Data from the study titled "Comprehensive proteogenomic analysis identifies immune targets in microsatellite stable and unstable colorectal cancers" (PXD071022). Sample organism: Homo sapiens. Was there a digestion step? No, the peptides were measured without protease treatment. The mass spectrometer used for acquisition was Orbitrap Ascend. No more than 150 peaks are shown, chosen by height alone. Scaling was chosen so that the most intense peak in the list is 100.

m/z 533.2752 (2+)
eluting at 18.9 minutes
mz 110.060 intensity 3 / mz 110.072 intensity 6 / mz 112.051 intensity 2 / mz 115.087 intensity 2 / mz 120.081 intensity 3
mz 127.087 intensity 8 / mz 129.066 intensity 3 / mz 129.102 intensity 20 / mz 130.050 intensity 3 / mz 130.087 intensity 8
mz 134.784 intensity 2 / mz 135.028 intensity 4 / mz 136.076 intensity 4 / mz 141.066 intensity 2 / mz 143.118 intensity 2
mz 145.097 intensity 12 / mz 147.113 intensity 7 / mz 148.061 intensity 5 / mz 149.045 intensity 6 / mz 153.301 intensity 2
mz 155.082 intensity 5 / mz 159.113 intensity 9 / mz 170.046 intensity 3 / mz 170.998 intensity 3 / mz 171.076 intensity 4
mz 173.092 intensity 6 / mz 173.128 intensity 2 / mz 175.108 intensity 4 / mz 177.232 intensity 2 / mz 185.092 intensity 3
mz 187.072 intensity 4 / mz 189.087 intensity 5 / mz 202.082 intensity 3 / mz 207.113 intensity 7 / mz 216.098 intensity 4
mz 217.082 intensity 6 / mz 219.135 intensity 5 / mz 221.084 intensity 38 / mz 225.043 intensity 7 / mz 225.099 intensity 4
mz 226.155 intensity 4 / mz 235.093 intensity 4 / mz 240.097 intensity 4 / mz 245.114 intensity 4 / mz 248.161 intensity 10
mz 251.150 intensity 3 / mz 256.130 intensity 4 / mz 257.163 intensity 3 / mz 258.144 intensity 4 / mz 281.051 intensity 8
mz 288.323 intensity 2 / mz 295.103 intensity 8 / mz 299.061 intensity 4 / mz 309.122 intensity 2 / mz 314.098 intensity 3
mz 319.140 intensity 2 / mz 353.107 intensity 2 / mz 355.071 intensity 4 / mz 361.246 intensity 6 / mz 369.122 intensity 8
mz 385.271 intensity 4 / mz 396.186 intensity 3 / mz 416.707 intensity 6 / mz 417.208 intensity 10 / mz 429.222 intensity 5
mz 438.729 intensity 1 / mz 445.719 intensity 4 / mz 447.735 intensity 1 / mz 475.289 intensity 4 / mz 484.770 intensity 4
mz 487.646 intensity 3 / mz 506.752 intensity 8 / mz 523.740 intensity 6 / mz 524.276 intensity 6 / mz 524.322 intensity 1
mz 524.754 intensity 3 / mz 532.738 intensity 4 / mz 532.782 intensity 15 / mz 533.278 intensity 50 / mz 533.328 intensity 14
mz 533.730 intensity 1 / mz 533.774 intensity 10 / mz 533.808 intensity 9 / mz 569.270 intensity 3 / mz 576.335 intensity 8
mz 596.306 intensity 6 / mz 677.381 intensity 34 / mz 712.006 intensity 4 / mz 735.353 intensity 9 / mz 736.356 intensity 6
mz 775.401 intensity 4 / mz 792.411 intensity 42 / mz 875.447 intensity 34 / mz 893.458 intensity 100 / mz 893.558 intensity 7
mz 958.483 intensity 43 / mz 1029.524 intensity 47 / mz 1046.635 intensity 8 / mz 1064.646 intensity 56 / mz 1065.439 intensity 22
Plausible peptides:
1. ATTDTTNITK - secure
PTMs: none
Calculated mass: 1064.5350 Da
Precursor mass error: +0.8 ppm
Share of listed intensity explained: 40%
Cleavages seen: 8 of 9
Protein: Probable maltase-glucoamylase 2 (MGAM2, Q2M2H8)
Position in protein: 2474-2483
Species: Homo sapiens
Order taken from the database: A1-T2
Assigned peaks: 129.102: y1-H2O | 130.087: y1-NH3 | 145.097: a2 | 147.113: y1 | 155.082: b2-H2O | 173.092: b2 | 248.161: y2 | 256.130: b3-H2O | 361.246: y3 | 475.289: y4 | 524.276: prec-H2O²⁺ | 533.278: prec²⁺ | 533.774: prec²⁺ isotope | 576.335: y5 | 677.381: y6 | 792.411: y7 | 875.447: y8-H2O | 893.458: y8